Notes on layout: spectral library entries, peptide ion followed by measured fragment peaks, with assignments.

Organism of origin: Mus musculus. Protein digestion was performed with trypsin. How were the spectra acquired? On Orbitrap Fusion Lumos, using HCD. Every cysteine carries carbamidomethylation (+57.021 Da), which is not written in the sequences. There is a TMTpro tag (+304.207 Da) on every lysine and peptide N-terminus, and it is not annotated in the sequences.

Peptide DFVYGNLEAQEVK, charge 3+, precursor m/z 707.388
<peaks>
  (101.0711,6) (immonium Q)
  (102.0549,3) (immonium E)
  (110.0712,3)
  (120.0807,4) (immonium F)
  (136.0758,36) (immonium Y)
  (155.0815,2)
  (172.0715,5) (int(GN))
  (178.0532,4)
  (178.2539,3)
  (178.2635,11)
  (183.0762,7)
  (183.1126,4)
  (184.0730,3)
  (200.1032,11) (int(AQ))
  (200.1392,3)
  (210.0251,7)
  (215.1394,3) (int(LE-CO))
  (221.0925,6) (int(YG))
  (230.1133,2) (int(QE-CO))
  (230.1706,13)
  (232.1771,3)
  (240.0981,3) (int(QE-H2O))
  (240.1345,5)
  (241.0819,6)
  (243.1342,6) (int(LE))
  (258.1091,8) (int(QE))
  (275.6981,2) (y2++)
  (285.1558,4) (int(GNL))
  (290.1140,2)
  (305.2146,10) (whole tag)
  (311.1354,4) (int(EAQ-H2O))
  (312.1194,3)
  (321.2087,2)
  (323.2239,2)
  (329.1465,7) (int(EAQ))
  (333.6928,3)
  (335.1351,15) (int(YGN))
  (340.1515,3)
  (357.1775,2) (int(NLE))
  (369.1776,3)
  (388.2896,6)
  (395.2434,4) (y4-H2O++)
  (397.1715,3)
  (403.1984,5)
  (415.2249,10)
  (418.2986,3)
  (420.2430,12) (b1)
  (440.1788,3)
  (443.7352,8)
  (450.3173,5)
  (451.2832,2)
  (451.3204,97) (y1)
  (500.7580,5)
  (522.3574,7)
  (532.2418,3)
  (539.3151,3) (a2)
  (549.3873,3)
  (550.3892,58) (y2)
  (557.2995,21)
  (560.2366,2)
  (567.3105,30) (b2)
  (593.3940,3)
  (613.3074,3)
  (638.3832,10) (a3)
  (661.4221,6) (y3-H2O)
  (665.3774,5)
  (666.2841,2)
  (666.3793,100) (b3)
  (678.4333,2)
  (679.3663,2)
  (679.4318,34) (y3)
  (690.4113,4)
  (698.3558,4)
  (789.4810,3) (y4-H2O)
  (790.4644,12) (y4-NH3)
  (801.4502,4) (a4)
  (805.4406,2)
  (806.4406,3)
  (807.4943,14) (y4)
  (829.4427,33) (b4)
  (878.5297,17) (y5)
  (886.4647,25) (b5)
  (903.4896,2)
  (919.5251,4)
  (955.4822,2)
  (972.5148,6) (a6)
  (980.4566,2)
  (981.9578,4)
  (982.4601,5)
  (989.5569,4) (y6-H2O)
  (999.5047,3)
  (1000.5071,63) (b6)
  (1007.5698,5) (y6)
  (1085.5942,3) (a7)
  (1098.2876,2)
  (1113.5867,11) (b7)
  (1225.6125,4) (b8-NH3)
  (1242.6340,14) (b8)
  (1313.6705,4) (b9)
  (1808.7899,2)
</peaks>
Probability correct: 99%